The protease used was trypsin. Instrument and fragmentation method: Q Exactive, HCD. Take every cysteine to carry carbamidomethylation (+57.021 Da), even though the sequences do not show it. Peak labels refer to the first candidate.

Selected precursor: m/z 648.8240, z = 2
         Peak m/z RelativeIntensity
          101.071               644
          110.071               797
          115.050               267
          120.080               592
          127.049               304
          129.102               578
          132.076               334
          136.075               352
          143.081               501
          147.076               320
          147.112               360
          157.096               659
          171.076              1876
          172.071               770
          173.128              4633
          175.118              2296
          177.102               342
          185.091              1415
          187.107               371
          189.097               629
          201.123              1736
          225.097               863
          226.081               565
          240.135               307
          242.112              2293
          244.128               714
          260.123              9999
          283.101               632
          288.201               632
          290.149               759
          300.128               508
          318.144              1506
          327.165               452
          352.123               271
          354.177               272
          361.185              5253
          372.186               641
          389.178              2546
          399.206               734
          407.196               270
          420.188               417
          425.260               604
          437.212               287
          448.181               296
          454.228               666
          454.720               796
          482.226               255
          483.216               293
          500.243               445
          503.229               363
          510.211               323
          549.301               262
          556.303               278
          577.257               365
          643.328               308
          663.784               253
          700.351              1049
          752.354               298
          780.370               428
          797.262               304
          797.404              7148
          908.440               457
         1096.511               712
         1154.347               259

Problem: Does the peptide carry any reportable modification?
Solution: No, nothing to report.

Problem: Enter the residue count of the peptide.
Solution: 12 residues in total.

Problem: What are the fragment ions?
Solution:
175.118	y1 +R
288.201	y2 +L
425.260	y3 +H
556.303	y4 +M
643.328	y5 +S
700.351	y6 +G
797.404	y7 +P
399.206	y7 2+
201.123	b2 +SI
372.186	b4 +GN
500.243	b5 +Q
780.370	y7-NH3
908.440	y8-NH3
454.228	y8-H2O 2+
454.720	y8-NH3 2+
240.135	b3-H2O
354.177	b4-H2O
483.216	b5-NH3
173.128	a2
242.112	internal-PGS
300.128	internal-GNQ
510.211	internal-PGSMH
101.071	immonium Q
110.071	immonium H

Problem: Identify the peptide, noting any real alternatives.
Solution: SIGNQPGSMHLR 99%

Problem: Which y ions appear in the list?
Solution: y1, y2, y3, y4, y5, y6 and y7.

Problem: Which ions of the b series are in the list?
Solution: b2, b4 and b5.

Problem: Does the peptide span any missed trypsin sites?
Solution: No.

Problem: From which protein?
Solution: Acetyl-CoA carboxylase (DASC09_011690, A0AAV5QGQ6, Saccharomycopsis crataegensis), residues 1467 to 1478.